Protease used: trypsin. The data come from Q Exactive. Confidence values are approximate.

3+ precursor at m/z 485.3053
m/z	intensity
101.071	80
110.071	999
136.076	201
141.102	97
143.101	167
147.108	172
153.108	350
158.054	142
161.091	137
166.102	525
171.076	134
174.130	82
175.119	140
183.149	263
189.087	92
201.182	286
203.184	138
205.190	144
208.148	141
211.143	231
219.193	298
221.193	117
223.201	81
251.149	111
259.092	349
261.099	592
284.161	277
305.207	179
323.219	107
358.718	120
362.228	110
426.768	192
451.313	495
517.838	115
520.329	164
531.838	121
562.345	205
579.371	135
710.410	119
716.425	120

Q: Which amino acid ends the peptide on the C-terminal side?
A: The residue is lysine (K).

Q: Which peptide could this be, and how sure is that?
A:
1. STLIPILHQK[iTRAQ8plex], 0.99

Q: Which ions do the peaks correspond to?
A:
- 101.071: immonium Q
- 110.071: immonium H
- 161.091: a2
- 171.076: b2-H2O
- 189.087: b2
- 284.161: b3-H2O
- 305.207: intact tag
- 358.718: y3^2
- 451.313: y1
- 520.329: y6^2
- 562.345: y2-NH3
- 579.371: y2
- 716.425: y3